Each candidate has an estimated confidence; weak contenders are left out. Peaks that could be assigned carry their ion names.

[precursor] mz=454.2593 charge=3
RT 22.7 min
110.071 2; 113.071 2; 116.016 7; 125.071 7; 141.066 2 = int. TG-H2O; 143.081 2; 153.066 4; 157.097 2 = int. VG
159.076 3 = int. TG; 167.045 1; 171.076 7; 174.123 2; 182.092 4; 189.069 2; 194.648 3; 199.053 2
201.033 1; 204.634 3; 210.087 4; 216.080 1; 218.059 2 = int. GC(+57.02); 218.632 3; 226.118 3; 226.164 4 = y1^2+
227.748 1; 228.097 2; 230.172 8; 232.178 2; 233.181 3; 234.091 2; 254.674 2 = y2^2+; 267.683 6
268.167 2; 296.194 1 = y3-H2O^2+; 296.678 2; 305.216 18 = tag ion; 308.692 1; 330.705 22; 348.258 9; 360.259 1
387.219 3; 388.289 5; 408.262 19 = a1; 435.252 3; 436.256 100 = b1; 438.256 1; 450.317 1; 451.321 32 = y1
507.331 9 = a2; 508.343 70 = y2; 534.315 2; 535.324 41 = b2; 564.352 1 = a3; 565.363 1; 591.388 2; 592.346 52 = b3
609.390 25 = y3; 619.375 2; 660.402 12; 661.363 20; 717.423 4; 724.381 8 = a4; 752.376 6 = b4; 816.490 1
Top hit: (+304.21)-MVGC(+57.02)TGK(+304.21)
Conf.: near certain
Mods: a TMTpro tag on the N-terminus, carbamidomethylation on C4 and a TMTpro tag on K7
Error: +4.5 ppm
Share of listed intensity explained: 69%
Bonds covered: 6 of 6
Source protein: Protein-L-isoaspartate(D-aspartate) O-methyltransferase (PCMT1, P22061)
Position in protein: 99-105
Order taken from the database: none

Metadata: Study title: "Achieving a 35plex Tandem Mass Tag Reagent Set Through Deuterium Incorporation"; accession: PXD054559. The sample comes from Homo sapiens. Experimental condition: material: cells. The digest was prepared with trypsin. The data were collected using HCD fragmentation.